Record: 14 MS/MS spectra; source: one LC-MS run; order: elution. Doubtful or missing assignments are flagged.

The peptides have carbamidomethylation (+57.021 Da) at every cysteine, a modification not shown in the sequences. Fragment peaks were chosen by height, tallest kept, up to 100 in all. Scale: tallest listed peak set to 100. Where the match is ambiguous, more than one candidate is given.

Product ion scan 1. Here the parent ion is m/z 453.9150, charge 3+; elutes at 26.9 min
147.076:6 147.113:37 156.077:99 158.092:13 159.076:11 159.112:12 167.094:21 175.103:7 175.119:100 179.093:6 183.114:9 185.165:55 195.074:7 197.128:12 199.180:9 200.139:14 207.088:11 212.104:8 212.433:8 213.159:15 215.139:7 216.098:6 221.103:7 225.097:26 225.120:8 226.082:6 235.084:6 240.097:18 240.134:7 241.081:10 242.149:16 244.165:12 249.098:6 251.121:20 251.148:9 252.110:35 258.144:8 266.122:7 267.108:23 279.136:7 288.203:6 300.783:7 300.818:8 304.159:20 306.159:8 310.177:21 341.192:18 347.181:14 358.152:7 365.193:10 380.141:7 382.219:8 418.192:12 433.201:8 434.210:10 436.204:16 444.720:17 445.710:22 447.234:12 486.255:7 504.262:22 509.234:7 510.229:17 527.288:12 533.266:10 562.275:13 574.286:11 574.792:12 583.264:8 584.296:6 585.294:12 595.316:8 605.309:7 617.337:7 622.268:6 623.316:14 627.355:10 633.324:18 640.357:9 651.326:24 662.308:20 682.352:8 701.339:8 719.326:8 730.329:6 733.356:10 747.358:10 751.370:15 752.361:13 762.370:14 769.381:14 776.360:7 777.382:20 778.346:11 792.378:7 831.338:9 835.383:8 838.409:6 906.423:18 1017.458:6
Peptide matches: {"VLLQAHNHHYK": "90%"}
Mods: none; Calculated monoisotopic mass: 1358.7208 Da; Explained intensity: 15%; Cleavages seen: 7 of 10; From protein: Solute carrier family 25 member 16 (Slc25a16, P16261)
Identified fragments:
y2-NH3++: 147.08
y1: 147.11
a2: 185.17
b2: 213.16
y2: 310.18
y3: 447.23
y8-NH3++: 509.23
y9++: 574.29
y9++ isotope: 574.79
y4: 584.30
y6: 835.38
y7: 906.42
y8-NH3: 1017.46

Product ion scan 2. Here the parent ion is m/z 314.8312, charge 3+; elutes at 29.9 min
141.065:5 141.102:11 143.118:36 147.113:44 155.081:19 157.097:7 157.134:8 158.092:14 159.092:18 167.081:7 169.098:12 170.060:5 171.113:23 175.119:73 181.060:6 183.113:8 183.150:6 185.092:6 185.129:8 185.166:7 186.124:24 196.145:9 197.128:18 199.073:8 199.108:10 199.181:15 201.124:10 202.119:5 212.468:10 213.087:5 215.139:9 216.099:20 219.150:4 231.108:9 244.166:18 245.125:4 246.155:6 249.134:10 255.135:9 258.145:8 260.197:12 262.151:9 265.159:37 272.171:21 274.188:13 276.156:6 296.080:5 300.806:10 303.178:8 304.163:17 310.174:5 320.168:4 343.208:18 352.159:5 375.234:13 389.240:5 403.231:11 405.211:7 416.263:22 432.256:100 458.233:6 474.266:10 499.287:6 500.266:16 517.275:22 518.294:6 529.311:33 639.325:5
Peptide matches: {"VFGPTHER": "75%"}
Identified fragments:
y1-NH3: 158.09
y1: 175.12
a2: 219.15
b3: 304.16
b6++: 320.17
b6: 639.33

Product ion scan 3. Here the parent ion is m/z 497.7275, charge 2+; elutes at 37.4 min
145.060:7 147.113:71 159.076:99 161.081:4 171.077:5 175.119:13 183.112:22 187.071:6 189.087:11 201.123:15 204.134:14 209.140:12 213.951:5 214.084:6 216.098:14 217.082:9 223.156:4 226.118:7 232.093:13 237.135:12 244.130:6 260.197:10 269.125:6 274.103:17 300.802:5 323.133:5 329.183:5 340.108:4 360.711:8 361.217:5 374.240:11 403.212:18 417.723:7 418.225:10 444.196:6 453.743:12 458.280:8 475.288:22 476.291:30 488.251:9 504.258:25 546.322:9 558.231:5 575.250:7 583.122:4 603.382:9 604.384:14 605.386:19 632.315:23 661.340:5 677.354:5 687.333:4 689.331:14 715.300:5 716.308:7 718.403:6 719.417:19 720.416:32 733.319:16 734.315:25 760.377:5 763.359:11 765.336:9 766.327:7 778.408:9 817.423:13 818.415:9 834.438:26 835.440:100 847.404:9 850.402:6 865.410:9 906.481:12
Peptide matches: {"SGSMQTPMR": "90%"}
Mods: none; Calculated monoisotopic mass: 993.4372 Da; Explained intensity: 12%; Cleavages seen: 6 of 8
Identified fragments:
b2: 145.06
y1: 175.12
b3-H2O: 214.08
b3: 232.09
y3: 403.21
y4: 504.26
y5: 632.32
y6: 763.36
y7: 850.40

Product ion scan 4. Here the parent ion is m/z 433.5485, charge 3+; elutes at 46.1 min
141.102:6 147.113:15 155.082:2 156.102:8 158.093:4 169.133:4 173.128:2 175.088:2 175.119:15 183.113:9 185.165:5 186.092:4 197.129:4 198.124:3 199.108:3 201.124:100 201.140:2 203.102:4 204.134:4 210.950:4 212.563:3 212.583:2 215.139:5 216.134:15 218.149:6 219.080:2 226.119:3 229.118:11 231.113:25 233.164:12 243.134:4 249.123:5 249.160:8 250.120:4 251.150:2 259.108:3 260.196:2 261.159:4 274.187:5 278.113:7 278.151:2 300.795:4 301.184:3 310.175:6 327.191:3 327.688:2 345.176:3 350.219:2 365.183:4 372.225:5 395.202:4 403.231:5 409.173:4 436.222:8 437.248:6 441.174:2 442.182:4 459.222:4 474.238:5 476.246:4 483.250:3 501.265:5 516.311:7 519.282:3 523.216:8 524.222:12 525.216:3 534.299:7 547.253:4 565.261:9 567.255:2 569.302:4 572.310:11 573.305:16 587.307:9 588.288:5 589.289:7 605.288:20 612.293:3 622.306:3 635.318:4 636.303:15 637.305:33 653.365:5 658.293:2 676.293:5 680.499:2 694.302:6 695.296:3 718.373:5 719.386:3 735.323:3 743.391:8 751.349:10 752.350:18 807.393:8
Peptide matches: {"EFSKLEEAM[+15.9949]AK": "99%"}
Mods: oxidation on M9; Calculated monoisotopic mass: 1297.6224 Da; Explained intensity: 31%; Cleavages seen: 7 of 10; From protein: Glutathione S-transferase omega (Gsto1, A6JHR8)
Identified fragments:
y1: 147.11
y2-NH3: 201.12
y2: 218.15
a2: 249.12
b2-H2O: 259.11
y3-CH4SO: 301.18
y3: 365.18
y4-CH4SO: 372.23
y4: 436.22
b8-NH3++: 459.22
b4-H2O: 474.24
y5-CH4SO: 501.27
y5-H2O: 547.25
y5: 565.26
b5-H2O: 587.31
y6-H2O: 676.29
y6: 694.30
y7-CH4SO: 743.39
y7: 807.39

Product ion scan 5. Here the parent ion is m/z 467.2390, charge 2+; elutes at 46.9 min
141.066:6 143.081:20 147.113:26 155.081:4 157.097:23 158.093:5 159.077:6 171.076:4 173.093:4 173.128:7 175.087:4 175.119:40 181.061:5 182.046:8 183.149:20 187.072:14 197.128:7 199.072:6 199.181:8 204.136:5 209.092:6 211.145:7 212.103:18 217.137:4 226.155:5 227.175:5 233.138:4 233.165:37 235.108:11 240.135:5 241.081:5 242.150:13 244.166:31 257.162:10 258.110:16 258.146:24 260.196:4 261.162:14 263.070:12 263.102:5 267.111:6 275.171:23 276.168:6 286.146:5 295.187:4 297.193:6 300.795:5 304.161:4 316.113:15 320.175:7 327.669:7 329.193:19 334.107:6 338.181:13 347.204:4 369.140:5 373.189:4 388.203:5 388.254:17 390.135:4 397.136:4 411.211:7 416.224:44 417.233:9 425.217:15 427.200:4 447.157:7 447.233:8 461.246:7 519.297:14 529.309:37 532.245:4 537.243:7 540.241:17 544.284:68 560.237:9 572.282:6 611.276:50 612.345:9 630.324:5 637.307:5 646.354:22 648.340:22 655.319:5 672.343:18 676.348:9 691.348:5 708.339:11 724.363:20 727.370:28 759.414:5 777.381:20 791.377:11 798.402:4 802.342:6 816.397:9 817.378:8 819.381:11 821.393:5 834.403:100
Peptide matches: {"VGEEMLQK": "99%"}
Mods: none; Calculated monoisotopic mass: 932.4637 Da; Explained intensity: 26%; Cleavages seen: 7 of 7; From protein: Protein transport protein Sec16B (Sec16b, Q75N33)
Identified fragments:
y1: 147.11
b2: 157.10
y2-H2O: 257.16
a3: 258.15
y2: 275.17
int(GEE): 316.11
int(MLQ): 373.19
y3: 388.25
int(EEM): 390.14
int(GEEM): 447.16
y4: 519.30
y5-H2O: 630.32
y5: 648.34
y6: 777.38
y7-H2O: 816.40
y7-NH3: 817.38
y7: 834.40
Looks chimeric with: AADM[+15.9949]LSGPR, charge 2, m/z 467.23; its peaks: b2 143.08, y1 175.12, b3 258.11, y3 329.19, y4 416.22, y5 529.31, y6 676.35, y7 791.38

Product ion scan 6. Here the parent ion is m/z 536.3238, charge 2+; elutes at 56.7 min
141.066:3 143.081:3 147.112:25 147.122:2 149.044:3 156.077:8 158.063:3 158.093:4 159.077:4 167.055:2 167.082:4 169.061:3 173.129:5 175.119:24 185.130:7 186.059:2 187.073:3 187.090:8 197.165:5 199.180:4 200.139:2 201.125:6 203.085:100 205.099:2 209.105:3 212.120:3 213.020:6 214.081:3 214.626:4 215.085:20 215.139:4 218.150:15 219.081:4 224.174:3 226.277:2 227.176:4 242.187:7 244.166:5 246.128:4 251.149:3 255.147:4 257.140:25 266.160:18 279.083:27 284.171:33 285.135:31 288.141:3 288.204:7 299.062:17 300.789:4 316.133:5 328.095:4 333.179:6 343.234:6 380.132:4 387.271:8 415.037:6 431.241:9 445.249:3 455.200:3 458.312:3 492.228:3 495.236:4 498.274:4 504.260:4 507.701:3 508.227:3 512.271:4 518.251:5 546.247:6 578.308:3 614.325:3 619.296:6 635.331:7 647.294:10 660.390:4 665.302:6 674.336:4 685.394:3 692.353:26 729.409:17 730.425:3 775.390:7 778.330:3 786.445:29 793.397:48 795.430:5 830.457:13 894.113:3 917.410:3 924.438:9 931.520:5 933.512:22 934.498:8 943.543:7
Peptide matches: {"KLTPSLVDAK": "90%"}
Mods: none; Calculated monoisotopic mass: 1070.6336 Da; Explained intensity: 13%; Cleavages seen: 6 of 9
Identified fragments:
y1: 147.11
y2-H2O: 200.14
y2-NH3: 201.13
y2: 218.15
b2-H2O: 224.17
b2: 242.19
y3: 333.18
b3: 343.23
y7: 729.41
y8: 830.46
y9: 943.54
Looks chimeric with: M[+15.9949]MTGGFFHK, charge 2, m/z 536.24; its peaks: b2 279.08, y2 284.17, b3 380.13, y3 431.24, y4 578.31, y5 635.33, y6 692.35, y7 793.40, y8 924.44

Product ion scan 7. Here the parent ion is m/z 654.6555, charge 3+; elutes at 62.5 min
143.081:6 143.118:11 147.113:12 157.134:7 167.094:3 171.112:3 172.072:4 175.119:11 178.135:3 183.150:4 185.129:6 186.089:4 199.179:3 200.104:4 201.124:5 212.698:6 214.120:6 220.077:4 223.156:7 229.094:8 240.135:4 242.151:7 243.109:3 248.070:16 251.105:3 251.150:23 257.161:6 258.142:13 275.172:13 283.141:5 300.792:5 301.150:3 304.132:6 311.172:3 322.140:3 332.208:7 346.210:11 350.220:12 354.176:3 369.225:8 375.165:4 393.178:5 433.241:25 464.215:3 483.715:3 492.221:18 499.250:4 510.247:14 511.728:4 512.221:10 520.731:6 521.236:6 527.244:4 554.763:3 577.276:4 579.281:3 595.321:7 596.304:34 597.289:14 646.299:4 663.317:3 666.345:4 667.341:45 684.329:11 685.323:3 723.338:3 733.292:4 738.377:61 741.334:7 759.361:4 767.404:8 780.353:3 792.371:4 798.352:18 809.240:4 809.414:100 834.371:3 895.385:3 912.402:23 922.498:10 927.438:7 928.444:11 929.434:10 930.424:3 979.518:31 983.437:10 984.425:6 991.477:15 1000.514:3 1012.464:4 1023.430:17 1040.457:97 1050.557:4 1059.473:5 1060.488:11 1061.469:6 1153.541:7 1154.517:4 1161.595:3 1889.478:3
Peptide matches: {"HLVCSSGGNAGIAAAYSAQK": "99%"}
Mods: only the fixed ones; Calculated monoisotopic mass: 1960.9425 Da; Explained intensity: 74%; Cleavages seen: 16 of 19; From protein: Serine dehydratase-like (Sdsl, A0A6N3IN21)
Identified fragments:
int(AA): 143.08
int(GI-CO): 143.12
y1: 147.11
int(IA-CO): 157.13
int(GI): 171.11
int(GN): 172.07
int(IA): 185.13
int(NA): 186.09
int(AQ): 200.10
int(AAA): 214.12
int(CS-CO): 220.08
a2: 223.16
int(GGN): 229.09
int(AGI): 242.15
int(GNA): 243.11
int(CS): 248.07
b2: 251.15
y2-H2O: 257.16
y2-NH3: 258.14
y2: 275.17
int(AYS): 322.14
b3-H2O: 332.21
y3: 346.21
b3: 350.22
int(AAYS): 393.18
y4: 433.24
b10++: 492.22
b4: 510.25
b11-H2O++: 511.73
b11-NH3++: 512.22
b11++: 520.73
b11++ isotope: 521.24
b12++: 577.28
y5: 596.30
y6: 667.34
y7: 738.38
b7: 741.33
b8: 798.35
y8: 809.41
b9: 912.40
y9: 922.50
y10: 979.52
b10: 983.44
a11: 1012.46
b11-NH3: 1023.43
b11: 1040.46
y11: 1050.56
b12: 1153.54

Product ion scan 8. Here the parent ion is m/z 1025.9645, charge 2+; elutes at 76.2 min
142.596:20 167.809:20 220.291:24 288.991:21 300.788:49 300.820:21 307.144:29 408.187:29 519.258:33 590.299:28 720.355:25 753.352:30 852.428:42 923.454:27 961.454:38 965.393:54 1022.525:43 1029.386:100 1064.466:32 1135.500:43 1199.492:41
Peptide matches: {"KGAFDAYVAVGGGSTM[+15.9949]DTCK": "90%"}
Mods: oxidation on M16; Calculated monoisotopic mass: 2049.9136 Da; Explained intensity: 71%; Cleavages seen: 8 of 19; From protein: Hydroxyacid-oxoacid transhydrogenase, mitochondrial (Adhfe1, Q4QQW3)
Identified fragments:
y2: 307.14
y3: 408.19
b5: 519.26
b6: 590.30
b7: 753.35
b8: 852.43
b9: 923.45
y10-CH4SO: 965.39
b10: 1022.53
y10: 1029.39
y11-CH4SO: 1064.47
y12-CH4SO: 1135.50
y12: 1199.49

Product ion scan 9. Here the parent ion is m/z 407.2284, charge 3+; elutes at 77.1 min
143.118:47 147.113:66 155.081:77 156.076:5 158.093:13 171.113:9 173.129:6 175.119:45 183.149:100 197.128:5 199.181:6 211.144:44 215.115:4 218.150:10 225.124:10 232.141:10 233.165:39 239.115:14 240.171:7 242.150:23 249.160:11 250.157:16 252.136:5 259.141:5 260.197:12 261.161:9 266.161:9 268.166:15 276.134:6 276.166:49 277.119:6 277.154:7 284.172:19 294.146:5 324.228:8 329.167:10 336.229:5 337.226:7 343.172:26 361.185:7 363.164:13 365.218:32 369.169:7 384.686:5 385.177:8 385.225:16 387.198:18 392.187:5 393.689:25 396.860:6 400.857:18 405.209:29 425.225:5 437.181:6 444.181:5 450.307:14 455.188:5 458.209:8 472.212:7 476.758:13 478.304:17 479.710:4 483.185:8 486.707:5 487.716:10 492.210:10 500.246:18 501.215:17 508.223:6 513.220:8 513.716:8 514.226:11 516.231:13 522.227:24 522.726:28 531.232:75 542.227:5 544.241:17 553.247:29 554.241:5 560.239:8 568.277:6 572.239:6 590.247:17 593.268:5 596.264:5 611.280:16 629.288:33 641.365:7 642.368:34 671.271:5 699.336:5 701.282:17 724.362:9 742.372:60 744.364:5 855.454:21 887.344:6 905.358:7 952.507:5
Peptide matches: {"GPLPIIEDTHK": "99%"}
Mods: none; Calculated monoisotopic mass: 1218.6608 Da; Explained intensity: 29%; Cleavages seen: 8 of 10
Identified fragments:
y1: 147.11
b2: 155.08
a3: 240.17
b3-H2O: 250.16
y2-H2O: 266.16
b3: 268.17
y2: 284.17
int(LPI): 324.23
a4: 337.23
b4: 365.22
a5: 450.31
y8++: 476.76
b5: 478.30
int(EDTH): 483.19
y4: 500.25
y5-H2O: 611.28
y5: 629.29
y6-H2O: 724.36
y6: 742.37
y7: 855.45
y8: 952.51

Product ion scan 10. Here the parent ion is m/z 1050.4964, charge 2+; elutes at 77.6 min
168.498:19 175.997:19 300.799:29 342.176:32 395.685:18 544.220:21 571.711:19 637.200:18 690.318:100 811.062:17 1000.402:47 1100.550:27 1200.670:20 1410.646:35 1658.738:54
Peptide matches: {"GDFTAHENQPSLLPTGCQK": "60%"}
Identified fragments:
int(PTGCQ): 544.22
y6: 690.32
b9: 1000.40
b13: 1410.65

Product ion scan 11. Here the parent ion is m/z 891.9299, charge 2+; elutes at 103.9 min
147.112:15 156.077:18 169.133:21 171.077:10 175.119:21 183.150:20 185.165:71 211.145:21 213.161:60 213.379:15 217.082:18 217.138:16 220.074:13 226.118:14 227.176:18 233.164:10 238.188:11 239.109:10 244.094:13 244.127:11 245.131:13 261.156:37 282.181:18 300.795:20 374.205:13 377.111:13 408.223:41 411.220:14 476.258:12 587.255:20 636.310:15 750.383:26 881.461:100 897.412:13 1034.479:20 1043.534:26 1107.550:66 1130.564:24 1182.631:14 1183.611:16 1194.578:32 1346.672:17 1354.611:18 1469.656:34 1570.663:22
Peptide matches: {"VLSECSPLM[+15.9949]NDIFNK": "90%"}
Mods: oxidation on M9; Calculated monoisotopic mass: 1781.8328 Da; Explained intensity: 49%; Cleavages seen: 9 of 14; From protein: Coatomer subunit beta (Copb1, P23514)
Identified fragments:
y1: 147.11
int(PL-CO): 183.15
a2: 185.17
int(PL): 211.15
b2: 213.16
int(SE): 217.08
y2-NH3: 244.13
y2: 261.16
b3-H2O: 282.18
int(SEC): 377.11
y3: 408.22
b4-H2O: 411.22
y6: 750.38
y7: 897.41
y9: 1107.55
y10: 1194.58
y11: 1354.61
y13: 1570.66

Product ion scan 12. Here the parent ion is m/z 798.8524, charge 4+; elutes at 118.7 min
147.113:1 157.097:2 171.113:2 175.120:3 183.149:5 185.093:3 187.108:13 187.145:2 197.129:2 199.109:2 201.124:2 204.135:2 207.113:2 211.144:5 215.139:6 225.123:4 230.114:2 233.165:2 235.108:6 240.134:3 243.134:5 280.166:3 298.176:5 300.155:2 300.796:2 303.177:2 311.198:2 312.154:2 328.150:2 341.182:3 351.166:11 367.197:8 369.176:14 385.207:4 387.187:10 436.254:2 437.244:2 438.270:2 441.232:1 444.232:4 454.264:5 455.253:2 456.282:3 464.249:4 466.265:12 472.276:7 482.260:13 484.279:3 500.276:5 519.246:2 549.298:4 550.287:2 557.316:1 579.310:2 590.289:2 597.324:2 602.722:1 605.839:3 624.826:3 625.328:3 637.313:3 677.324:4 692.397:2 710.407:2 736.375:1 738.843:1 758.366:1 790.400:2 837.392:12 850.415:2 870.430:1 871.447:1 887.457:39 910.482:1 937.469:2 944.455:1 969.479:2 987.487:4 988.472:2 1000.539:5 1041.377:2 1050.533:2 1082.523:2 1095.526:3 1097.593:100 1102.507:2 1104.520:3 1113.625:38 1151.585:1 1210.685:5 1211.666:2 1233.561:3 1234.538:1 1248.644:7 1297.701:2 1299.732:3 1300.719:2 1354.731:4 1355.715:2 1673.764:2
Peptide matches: {"M[+15.9949]KENCM[+15.9949]TNYTTIPTEIMDHNVSPFMR": "90%"}
Mods: oxidation on M1 and oxidation on M6; Calculated monoisotopic mass: 3191.3854 Da; Explained intensity: 8%; Cleavages seen: 12 of 25; From protein: Sulfotransferase 1A1 (Sult1a1, P17988)
Identified fragments:
y1: 175.12
b3-CH4SO: 341.18
y4: 550.29
b9++: 602.72
y5: 637.31
y6: 736.38
y14++: 837.39
y7: 850.42
y16++: 944.46
y8-H2O: 969.48
y8: 987.49
b8: 1041.38
y9: 1102.51
y10: 1233.56
y14: 1673.76
Looks chimeric with: ELGSLPLPLSASEQR, charge 2, m/z 798.93; its peaks: b2 243.13, b3 300.16, y2 303.18, b4 387.19, y5 590.29, b6 597.32, y6 677.32, b7 710.41, y7 790.40, y8 887.46, y9 1000.54, y10 1097.59, y12 1297.70, y13 1354.73

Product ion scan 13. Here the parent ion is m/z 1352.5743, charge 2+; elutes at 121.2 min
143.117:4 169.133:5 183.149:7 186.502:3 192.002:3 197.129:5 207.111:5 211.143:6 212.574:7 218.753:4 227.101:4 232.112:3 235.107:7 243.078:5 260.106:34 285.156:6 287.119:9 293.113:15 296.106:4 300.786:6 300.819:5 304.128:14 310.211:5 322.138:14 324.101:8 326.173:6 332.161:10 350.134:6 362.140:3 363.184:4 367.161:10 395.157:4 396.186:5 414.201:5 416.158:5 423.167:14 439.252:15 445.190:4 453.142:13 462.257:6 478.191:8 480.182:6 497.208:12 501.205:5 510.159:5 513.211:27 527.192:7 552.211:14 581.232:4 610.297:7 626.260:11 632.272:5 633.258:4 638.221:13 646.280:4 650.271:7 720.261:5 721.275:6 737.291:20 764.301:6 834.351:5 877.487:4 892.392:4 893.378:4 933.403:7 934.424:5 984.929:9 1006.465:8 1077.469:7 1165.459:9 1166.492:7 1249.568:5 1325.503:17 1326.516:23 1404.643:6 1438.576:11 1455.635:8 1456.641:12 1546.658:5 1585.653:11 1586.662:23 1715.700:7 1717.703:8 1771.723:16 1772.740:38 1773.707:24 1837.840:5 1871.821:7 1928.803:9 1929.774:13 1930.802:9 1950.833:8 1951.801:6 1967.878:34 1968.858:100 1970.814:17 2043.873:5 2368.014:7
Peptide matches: {"VCYEGQPVGEFICCLQNHPEHM": "99%"}
Mods: only the fixed ones; Calculated monoisotopic mass: 2703.1338 Da; Explained intensity: 32%; Cleavages seen: 14 of 21; From protein: Glycerol-3-phosphate dehydrogenase [NAD(+)], cytoplasmic (Gpd1, O35077)
Identified fragments:
a2: 232.11
b2: 260.11
y2: 287.12
int(YEG): 350.13
y3: 416.16
b3: 423.17
int(CYE): 453.14
int(YEGQ): 478.19
int(CYEG): 510.16
y4: 513.21
b4: 552.21
y5-H2O: 632.27
y5: 650.27
b6-NH3: 720.26
b6: 737.29
y6: 764.30
b7: 834.35
b8: 933.40
y10: 1325.50
y10 isotope: 1326.52
y11: 1438.58
y12: 1585.65
y14: 1771.72
y16-NH3: 1950.83
y16: 1967.88

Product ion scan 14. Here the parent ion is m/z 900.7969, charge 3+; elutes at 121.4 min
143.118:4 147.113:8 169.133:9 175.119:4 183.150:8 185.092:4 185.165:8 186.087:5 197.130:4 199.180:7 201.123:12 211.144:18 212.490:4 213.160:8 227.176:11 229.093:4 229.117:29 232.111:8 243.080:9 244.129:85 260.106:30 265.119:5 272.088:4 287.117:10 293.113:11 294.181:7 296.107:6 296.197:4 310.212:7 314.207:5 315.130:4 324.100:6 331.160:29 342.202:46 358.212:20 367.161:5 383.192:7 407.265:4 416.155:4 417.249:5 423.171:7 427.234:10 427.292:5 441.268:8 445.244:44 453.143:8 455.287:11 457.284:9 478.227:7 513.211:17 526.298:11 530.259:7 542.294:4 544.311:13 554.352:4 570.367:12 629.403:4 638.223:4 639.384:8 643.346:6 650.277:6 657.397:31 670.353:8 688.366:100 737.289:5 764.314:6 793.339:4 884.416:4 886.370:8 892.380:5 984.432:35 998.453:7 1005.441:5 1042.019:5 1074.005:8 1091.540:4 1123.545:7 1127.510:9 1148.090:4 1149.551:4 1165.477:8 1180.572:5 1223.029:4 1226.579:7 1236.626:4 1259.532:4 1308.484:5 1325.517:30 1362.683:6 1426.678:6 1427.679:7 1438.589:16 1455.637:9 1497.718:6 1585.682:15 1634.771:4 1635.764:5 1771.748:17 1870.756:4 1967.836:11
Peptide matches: {"IDILVNNGGVAHASLVENTNM[+15.9949]DIFK": "99%"}
Mods: oxidation on M21; Calculated monoisotopic mass: 2699.3589 Da; Explained intensity: 20%; Cleavages seen: 14 of 24; From protein: Dehydrogenase/reductase (SDR family) member 7 (Dhrs7l1, Q6I7R1)
Identified fragments:
y1: 147.11
a2: 201.12
b2: 229.12
y2: 294.18
a3: 314.21
b3: 342.20
y3: 407.27
a4: 427.29
b4: 455.29
b5: 554.35
y7: 884.42
y8: 998.45
y20++: 1074.01
y21-CH4SO++: 1091.54
y21++: 1123.55
y9: 1127.51
y10: 1226.58
y23++: 1236.63
y12-CH4SO: 1362.68
y12: 1426.68
y12 isotope: 1427.68
y13: 1497.72
y14: 1634.77
y14 isotope: 1635.76

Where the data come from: Derived from Rattus norvegicus. Liver homogenized in sodium deoxycholate buffer, reduced/alkylated (TCEP, chloroacetamide), trypsin digested, SDB-RPS StageTip cleanup; nanoLC C18 120 min gradient, Q Exactive HF-X DDA top20 HCD positive mode; MaxQuant LFQ. Experimental condition: strain: Sprague-Dawley; material: liver; treatment: none (standard diet alone); dose: 0 mg/kg body weight; medium: standard diet; time: 12 weeks. Peptides were generated by digestion with trypsin. Fragmentation by HCD.